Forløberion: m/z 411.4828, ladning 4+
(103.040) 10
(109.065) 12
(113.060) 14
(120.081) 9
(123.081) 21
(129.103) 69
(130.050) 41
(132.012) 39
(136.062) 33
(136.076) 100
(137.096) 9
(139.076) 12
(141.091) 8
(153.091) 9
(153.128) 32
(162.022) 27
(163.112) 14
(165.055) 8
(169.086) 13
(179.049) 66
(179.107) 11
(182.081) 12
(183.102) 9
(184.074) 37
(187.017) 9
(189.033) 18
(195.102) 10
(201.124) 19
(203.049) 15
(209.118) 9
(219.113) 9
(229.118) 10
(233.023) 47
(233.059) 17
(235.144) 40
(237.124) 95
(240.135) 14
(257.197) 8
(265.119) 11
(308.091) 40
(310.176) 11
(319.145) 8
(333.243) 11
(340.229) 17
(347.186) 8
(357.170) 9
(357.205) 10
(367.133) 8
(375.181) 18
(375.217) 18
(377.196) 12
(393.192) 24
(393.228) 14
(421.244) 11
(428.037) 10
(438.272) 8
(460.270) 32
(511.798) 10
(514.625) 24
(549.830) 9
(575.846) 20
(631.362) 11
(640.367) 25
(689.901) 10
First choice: TYVEKVDELKKKY (prob. 0.99)
PTMs: none
Cleavages seen: 9 of 12
Protein: Acyl-CoA-binding protein (Dbi, P31786)
Precursor neutral mass: 1641.902 Da
Fragment ions: Y immonium 136.076, y1 182.081, a2 237.124, b2 265.119, y2 310.176, y5 2+ 340.229, y3-NH3 421.244, y3 438.272, y11 3+ 460.270, y8 2+ 511.798, y12 3+ 514.625, y9 2+ 575.846, y10-H2O 2+ 631.362, y10 2+ 640.367, y11 2+ 689.901

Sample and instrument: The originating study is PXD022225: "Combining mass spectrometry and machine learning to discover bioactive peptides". Taxon: Mus musculus. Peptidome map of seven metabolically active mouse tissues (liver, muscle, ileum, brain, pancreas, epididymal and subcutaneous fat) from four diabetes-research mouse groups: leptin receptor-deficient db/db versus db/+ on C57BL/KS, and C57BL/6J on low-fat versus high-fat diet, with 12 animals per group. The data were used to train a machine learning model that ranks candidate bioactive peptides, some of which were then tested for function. Protease: none. Note that fragmentation was by HCD.